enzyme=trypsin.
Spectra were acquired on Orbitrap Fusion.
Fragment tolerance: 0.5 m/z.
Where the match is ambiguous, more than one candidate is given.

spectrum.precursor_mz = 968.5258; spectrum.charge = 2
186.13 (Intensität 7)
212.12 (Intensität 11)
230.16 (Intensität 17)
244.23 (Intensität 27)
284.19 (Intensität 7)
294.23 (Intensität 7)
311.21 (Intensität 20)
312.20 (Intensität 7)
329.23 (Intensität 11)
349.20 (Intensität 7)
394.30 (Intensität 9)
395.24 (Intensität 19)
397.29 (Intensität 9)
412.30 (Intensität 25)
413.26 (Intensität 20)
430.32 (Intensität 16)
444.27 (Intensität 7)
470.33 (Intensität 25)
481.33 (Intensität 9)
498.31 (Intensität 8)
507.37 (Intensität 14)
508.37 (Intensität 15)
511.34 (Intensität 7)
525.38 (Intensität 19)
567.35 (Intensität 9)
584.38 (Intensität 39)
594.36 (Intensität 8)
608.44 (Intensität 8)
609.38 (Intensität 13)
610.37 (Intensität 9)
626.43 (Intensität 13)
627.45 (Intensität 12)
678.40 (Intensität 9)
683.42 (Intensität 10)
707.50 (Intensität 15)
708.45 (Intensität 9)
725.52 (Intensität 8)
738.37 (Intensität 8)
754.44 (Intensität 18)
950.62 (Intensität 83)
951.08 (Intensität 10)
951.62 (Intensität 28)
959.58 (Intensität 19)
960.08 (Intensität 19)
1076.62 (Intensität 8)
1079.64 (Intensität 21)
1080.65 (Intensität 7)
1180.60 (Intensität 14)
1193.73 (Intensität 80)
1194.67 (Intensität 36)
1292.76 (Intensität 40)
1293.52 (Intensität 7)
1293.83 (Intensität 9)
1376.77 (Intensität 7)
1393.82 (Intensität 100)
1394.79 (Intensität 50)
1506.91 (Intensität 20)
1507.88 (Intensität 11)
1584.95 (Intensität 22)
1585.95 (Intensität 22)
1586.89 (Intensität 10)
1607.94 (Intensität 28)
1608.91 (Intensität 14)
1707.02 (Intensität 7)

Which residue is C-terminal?
Lysine, K.

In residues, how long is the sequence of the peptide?
18 residues.

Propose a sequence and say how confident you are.
QTVTITVNEPVAVNPEPK
Match confidence: 0.99
Other candidates: none

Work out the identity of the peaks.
{"b2-H2O": 212.12, "b2": 230.16, "y2": 244.23, "b3-H2O": 311.21, "b3": 329.23, "b4-H2O": 412.30, "b4": 430.32, "y4": 470.33, "b5-H2O": 525.38, "y5-NH3": 567.35, "y5": 584.38, "b6-H2O": 626.43, "y6": 683.42, "b7-H2O": 725.52, "y7": 754.44, "y9": 950.62, "precursor-H2O++": 959.58, "y10": 1079.64, "y10 isotope": 1080.65, "y11": 1193.73, "y11 isotope": 1194.67, "y12": 1292.76, "y13-NH3": 1376.77, "y13": 1393.82, "y13 isotope": 1394.79, "y14": 1506.91, "y14 isotope": 1507.88, "y15": 1607.94, "y15 isotope": 1608.91, "y16": 1707.02}

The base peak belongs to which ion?
m/z: 1393.82 | Ion: y13 | Description: the last 13 residues (TVNEPVAVNPEPK), charge 1+

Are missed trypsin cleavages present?
No.